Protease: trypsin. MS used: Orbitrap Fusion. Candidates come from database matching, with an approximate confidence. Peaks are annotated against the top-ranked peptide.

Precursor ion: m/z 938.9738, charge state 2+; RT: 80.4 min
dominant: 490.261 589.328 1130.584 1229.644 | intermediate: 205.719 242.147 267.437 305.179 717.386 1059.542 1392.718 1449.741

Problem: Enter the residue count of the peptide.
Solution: Residue count: 19.

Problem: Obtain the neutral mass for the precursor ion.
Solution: First m/z − 1.00728, then × 2: 1875.933 Da.

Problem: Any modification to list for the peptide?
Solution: No.

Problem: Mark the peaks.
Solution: 305.179: y3 +TGK, 490.261: y5 +GQ, 589.328: y6 +V, 717.386: y7 +Q, 1059.542: y10 +NDL, 1130.584: y11 +A, 1229.644: y12 +V, 1392.718: y13 +Y, 1449.741: y14 +G, 242.147: b3 +AAV

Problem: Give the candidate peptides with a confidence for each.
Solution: AAVDAGYVANDLQVGQTGK (prob. 99%)

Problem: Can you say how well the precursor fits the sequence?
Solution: Expected m/z 938.9736; deviation +0.2 ppm.

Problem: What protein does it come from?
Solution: Electron transfer flavoprotein subunit alpha (CHLRE_16g687950v5, A0A2K3CUK9), residues 278 to 296.

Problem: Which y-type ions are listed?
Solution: y3, y5, y6, y7, y10, y11, y12, y13 and y14.

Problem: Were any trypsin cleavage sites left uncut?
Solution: Zero.